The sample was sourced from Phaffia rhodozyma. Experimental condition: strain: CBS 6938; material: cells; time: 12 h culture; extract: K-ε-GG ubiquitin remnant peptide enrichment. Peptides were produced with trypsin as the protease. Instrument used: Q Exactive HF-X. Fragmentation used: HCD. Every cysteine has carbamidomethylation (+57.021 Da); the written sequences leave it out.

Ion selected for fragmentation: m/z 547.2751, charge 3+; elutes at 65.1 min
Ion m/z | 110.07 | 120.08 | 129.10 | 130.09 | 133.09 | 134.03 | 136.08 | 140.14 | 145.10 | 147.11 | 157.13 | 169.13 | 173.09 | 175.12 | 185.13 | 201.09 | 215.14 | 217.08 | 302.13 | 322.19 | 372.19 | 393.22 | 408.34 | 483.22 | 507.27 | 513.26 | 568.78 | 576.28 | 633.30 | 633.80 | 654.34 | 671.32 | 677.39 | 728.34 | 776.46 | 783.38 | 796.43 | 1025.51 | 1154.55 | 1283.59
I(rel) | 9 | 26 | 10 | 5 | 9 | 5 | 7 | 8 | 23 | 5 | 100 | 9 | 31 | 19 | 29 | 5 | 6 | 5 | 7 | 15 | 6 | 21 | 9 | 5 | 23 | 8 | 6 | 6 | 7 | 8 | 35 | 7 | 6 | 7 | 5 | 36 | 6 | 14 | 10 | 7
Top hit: AITAEEK[+114.0429]EFNAFR 0.99
PTMs: a diglycine remnant of ubiquitin on K7
Elemental formula: C72H110N20O24
Calculated mass: 1638.8002 Da
Matched intensity: 79%
Backbone bonds with an ion: 10 of 12
From protein: 60S ribosomal protein L13 (A0A0F7SPD5)
Protein's organism: Phaffia rhodozyma
Residues the ladder does not order: A1-I2, T3-A4
Fragment matches: Imm-F 120.08 | int. TA-CO 145.10 | a2 157.13 | int. TA 173.09 | y1 175.12 | b2 185.13 | int. AE 201.09 | int. IT 215.14 | int. TAE 302.13 | y2 322.19 | int. EK[+114.0429] 372.19 | y3 393.22 | y4 507.27 | y7^2 513.26 | y8-H2O^2 568.78 | y9-H2O^2 633.30 | y9-H2O^2 M+1 633.80 | y5 654.34 | y11^2 728.34 | y6 783.38 | y7 1025.51 | y8 1154.55 | y9 1283.59